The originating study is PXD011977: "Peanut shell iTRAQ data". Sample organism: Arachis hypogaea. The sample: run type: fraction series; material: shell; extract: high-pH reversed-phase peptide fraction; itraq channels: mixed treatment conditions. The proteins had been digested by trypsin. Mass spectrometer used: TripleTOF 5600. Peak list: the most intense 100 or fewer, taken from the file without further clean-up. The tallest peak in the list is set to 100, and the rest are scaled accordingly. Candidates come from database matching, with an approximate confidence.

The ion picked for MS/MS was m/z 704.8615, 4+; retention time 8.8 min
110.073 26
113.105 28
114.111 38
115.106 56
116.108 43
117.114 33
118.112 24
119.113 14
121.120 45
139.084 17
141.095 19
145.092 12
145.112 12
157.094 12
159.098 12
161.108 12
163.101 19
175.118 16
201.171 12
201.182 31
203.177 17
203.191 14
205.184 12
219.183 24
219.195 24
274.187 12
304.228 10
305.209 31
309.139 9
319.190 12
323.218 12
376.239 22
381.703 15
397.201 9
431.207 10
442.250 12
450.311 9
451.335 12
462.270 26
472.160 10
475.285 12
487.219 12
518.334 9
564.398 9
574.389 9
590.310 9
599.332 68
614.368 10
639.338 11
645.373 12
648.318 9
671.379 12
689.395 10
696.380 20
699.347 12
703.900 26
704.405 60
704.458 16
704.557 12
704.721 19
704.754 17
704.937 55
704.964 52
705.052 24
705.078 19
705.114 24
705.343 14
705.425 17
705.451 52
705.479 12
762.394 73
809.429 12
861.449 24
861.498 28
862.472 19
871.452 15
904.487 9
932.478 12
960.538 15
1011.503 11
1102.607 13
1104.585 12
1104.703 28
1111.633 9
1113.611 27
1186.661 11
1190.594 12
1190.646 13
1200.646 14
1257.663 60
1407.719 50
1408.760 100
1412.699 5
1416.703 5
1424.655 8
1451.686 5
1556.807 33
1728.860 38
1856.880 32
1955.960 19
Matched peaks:
imm(H)	110.073
reporter ion	113.105
reporter ion	114.111
reporter ion	115.106
reporter ion	116.108
reporter ion	117.114
reporter ion	118.112
reporter ion	119.113
reporter ion	121.120
y_1	175.118
y_2	274.187
y_6(2+)	381.703
y_4	462.270
b_3	574.389
y_5	599.332
y_6	762.394
y_7	861.449
y_8	960.538
b_9	1113.611
b_10	1200.646
b_11	1257.663
b_14	1556.807
b_16	1728.860
b_17	1856.880
b_18	1955.960
Leading candidate: (+304.21)-AVVRPGGGDSGPSDGDQVVYHSTVR (firm)
PTMs: an iTRAQ 8-plex tag on the N-terminus; Monoisotopic mass: 2815.4156 Da; Error: +0.5 ppm; Share of listed intensity explained: 37%; Taxon: Arachis hypogaea